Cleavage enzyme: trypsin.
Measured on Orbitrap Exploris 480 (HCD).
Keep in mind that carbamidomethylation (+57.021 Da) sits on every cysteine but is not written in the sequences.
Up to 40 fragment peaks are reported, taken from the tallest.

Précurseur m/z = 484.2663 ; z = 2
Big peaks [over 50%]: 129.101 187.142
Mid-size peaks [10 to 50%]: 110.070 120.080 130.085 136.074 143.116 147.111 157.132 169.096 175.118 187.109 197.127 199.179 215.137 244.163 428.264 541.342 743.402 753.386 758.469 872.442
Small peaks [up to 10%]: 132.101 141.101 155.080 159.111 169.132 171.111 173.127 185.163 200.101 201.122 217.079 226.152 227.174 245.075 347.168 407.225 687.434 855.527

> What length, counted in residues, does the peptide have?
Length: 9 residues.

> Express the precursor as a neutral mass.
The m/z less the proton mass (1.00728), all multiplied by 2, is 966.518 Da.

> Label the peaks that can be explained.
147.111 y1, 244.163 y2, 407.225 y3, 753.386 y7, 215.137 b2, 129.101 y1-H2O, 130.085 y1-NH3, 226.152 y2-H2O, 197.127 b2-H2O, 187.142 a2, 143.116 internal-LG-CO, 171.111 internal-LG, 200.101 internal-GAA, 347.168 internal-GAAF, 120.080 imm. F, 136.074 imm. Y

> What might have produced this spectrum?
{"TLGAAFYPK": "very high"}